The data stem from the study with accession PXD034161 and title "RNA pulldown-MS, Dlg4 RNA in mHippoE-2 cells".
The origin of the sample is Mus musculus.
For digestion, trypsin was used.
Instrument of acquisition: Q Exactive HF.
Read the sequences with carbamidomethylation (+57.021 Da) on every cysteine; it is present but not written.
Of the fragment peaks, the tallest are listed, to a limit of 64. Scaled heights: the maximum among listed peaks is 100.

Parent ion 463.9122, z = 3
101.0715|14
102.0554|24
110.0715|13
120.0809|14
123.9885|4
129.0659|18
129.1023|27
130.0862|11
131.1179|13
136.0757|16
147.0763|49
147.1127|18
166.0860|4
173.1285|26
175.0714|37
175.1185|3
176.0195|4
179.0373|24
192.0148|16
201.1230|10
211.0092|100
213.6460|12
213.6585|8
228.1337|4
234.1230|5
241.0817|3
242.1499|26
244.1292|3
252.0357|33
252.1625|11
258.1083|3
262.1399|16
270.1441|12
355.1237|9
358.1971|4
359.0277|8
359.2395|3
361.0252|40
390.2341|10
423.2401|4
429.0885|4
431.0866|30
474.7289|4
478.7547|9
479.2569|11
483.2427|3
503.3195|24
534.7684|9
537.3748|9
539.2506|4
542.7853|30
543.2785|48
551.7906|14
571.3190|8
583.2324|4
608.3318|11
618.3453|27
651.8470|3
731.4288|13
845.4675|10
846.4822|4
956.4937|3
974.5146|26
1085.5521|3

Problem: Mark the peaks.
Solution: 101.0715 is imm Q, 102.0554 is imm E, 129.1023 is y1-H2O+, 130.0862 is y1-NH3+, 147.0763 is a2+, 147.1127 is y1+, 173.1285 is SL-CO internal, 175.0714 is b2+, 201.1230 is SL internal, 228.1337 is NL internal, 242.1499 is LQ internal, 244.1292 is y2-H2O+, 252.1625 is y4++, 258.1083 is QE internal, 262.1399 is y2+, 270.1441 is b3-H2O+, 390.2341 is y3+, 423.2401 is y7++, 478.7547 is y8-H2O++, 479.2569 is y8-H2O++ 13C, 503.3195 is y4+, 542.7853 is y9-H2O++, 543.2785 is y9-NH3++, 551.7906 is y9++, 608.3318 is y10++, 618.3453 is y5+, 651.8470 is y11++, 731.4288 is y6+, 845.4675 is y7+, 974.5146 is y8+, 1085.5521 is y9-NH3+

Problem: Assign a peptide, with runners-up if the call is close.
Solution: SSLQENLDLKDK 99%

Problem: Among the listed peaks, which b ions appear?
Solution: b2.

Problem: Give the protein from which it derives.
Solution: Supervillin (Svil, Q8K4L3), residues 983 to 994.

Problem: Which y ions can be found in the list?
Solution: y1, y2, y3, y4, y5, y6, y7, y8, y9, y10 and y11.